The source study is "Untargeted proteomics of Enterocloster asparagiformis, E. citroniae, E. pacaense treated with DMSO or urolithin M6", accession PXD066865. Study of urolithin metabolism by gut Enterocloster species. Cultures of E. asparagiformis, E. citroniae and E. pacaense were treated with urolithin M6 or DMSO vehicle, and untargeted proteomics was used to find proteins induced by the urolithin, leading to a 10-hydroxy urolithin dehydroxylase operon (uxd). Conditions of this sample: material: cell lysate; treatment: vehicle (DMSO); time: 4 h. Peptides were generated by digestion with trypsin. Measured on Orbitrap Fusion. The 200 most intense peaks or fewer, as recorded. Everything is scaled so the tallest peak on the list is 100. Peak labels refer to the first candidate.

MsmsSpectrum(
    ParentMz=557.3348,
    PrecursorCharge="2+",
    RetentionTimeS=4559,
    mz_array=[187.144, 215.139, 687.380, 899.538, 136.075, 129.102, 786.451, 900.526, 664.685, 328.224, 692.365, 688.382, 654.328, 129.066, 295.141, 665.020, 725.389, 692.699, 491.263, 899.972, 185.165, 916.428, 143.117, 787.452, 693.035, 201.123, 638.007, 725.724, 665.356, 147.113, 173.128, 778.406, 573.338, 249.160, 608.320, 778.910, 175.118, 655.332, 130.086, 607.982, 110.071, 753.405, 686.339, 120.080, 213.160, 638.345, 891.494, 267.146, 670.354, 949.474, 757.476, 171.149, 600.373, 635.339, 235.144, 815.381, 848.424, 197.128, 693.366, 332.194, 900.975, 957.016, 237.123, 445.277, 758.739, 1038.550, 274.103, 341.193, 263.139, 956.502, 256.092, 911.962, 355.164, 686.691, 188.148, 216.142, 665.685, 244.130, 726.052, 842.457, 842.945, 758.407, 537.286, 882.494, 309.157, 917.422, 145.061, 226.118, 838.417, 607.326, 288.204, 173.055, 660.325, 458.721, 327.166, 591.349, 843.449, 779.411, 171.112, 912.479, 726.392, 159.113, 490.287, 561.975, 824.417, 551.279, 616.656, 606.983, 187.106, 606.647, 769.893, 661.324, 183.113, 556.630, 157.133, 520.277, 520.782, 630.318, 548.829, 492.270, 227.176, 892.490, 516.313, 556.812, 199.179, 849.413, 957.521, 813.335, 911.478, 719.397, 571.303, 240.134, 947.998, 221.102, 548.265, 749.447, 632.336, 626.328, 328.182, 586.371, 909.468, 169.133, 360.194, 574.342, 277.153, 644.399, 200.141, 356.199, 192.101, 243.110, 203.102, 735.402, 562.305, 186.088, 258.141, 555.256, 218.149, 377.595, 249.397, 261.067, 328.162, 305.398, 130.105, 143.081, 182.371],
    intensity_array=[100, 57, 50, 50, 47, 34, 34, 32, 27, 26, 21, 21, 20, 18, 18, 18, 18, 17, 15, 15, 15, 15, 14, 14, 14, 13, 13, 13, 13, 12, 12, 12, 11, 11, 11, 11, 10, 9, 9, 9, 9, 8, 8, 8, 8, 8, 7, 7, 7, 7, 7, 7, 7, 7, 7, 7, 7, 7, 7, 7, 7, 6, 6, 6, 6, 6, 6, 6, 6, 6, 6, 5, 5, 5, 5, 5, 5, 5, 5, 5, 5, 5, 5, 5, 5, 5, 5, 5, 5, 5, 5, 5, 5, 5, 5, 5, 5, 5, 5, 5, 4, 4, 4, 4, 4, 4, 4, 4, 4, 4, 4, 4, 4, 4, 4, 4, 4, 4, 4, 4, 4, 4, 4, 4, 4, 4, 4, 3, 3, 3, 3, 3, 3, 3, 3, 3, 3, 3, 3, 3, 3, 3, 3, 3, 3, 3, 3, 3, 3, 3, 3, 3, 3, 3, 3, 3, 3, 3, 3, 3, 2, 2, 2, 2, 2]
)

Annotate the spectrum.
- y1-H2O, 129.102
- y1-NH3, 130.086
- y1-H2O isotope, 130.105
- y1, 147.113
- a2, 187.144
- a2 isotope, 188.148
- b2-H2O, 197.128
- y2-H2O, 200.141
- y2-NH3, 201.123
- b2, 215.139
- b2 isotope, 216.142
- y2, 218.149
- internal NGA, 243.110
- b3, 328.224
- y3, 332.194
- y4, 445.277
- y5, 516.313
- parent-NH3²⁺, 548.829
- y6, 573.338
- y6 isotope, 574.342
- y7-NH3, 670.354
- y7, 687.380
- y7 isotope, 688.382
- y8, 786.451
- y8 isotope, 787.452
- y9-NH3, 882.494
- y9, 899.538

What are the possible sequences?
* TILVNGALNAK: 99%

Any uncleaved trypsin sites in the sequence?
No missed cleavages.